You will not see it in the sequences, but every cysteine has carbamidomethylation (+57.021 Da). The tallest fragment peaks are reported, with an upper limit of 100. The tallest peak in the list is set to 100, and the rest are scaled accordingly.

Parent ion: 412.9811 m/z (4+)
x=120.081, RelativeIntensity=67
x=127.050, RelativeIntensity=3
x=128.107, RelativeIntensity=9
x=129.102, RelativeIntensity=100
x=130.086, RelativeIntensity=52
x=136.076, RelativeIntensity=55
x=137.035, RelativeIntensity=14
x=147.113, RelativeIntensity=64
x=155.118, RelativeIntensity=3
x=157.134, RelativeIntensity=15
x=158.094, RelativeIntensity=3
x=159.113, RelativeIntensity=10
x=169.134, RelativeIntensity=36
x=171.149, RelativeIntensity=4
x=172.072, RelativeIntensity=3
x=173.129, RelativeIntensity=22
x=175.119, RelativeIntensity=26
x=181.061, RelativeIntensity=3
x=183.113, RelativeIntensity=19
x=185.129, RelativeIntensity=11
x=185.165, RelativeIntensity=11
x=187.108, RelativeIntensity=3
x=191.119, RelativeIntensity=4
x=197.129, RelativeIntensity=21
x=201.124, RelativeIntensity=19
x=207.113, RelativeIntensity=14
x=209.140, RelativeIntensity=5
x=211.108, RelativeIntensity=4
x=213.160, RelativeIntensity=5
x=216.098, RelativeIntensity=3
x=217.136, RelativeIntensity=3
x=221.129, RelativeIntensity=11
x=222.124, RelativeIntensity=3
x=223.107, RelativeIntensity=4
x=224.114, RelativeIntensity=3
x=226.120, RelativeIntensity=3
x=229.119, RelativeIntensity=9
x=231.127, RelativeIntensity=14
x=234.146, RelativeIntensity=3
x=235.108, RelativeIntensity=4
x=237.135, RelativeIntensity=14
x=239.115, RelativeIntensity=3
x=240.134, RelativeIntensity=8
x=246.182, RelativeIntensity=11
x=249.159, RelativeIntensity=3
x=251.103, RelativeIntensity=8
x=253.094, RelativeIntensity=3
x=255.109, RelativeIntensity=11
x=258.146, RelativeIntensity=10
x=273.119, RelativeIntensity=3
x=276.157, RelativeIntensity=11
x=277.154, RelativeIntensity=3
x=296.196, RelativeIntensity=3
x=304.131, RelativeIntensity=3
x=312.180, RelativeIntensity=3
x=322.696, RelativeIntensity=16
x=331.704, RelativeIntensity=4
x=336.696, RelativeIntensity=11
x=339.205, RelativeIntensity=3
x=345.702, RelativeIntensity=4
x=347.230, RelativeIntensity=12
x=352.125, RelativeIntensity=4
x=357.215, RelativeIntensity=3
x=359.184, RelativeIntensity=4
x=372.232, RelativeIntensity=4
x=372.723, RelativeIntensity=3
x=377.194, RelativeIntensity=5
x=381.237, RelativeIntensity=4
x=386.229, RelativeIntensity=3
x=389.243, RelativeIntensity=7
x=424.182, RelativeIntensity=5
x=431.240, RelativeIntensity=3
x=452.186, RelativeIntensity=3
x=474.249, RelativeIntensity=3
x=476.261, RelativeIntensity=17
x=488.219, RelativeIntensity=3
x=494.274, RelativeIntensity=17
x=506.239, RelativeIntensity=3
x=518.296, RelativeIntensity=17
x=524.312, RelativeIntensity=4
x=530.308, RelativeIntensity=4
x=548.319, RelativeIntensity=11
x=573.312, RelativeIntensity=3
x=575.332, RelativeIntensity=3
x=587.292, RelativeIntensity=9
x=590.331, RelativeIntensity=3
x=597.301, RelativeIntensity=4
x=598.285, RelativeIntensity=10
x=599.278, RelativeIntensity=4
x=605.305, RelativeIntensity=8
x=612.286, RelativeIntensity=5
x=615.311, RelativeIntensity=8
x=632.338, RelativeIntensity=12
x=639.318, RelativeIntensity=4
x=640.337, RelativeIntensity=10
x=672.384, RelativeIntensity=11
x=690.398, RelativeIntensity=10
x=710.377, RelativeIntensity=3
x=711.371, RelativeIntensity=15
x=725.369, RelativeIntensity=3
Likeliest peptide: EKHVPVVEVNGNTVK (secure)
Modified residues: none | Monoisotopic mass: 1647.8944 Da | Share of listed intensity explained: 37% | Bond coverage: 8 of 14 | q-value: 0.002 | Protein match: Desulfoferrodoxin/neelaredoxin (TDE_1754, Q73LV8) | Taxon: Treponema denticola | Observed mass: 1647.895 Da
Peak annotations: 147.113 = y1+ +K, 246.182 = y2+ +V, 347.230 = y3+ +T, 518.296 = y5+ +GN, 632.338 = y6+ +N, 258.146 = b2+ +EK, 494.274 = b4+ +HV, 690.398 = b6+ +PV, 345.702 = b6++, 129.102 = y1-H2O+, 130.086 = y1-NH3+, 615.311 = y6-NH3+, 240.134 = b2-H2O+, 377.194 = b3-H2O+, 476.261 = b4-H2O+, 573.312 = b5-H2O+, 672.384 = b6-H2O+, 336.696 = b6-H2O++, 386.229 = b7-H2O++, 255.109 = int GNT-H2O, 273.119 = int GNT, 296.196 = int VPV, 524.312 = int PVVEV

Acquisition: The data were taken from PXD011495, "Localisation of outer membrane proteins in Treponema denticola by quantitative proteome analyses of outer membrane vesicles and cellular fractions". The sample comes from Treponema denticola ATCC 35405. Sample details: strain: ATCC 35405. Proteins were cut into peptides with trypsin. MS2 spectra: HCD, acquired on Q Exactive.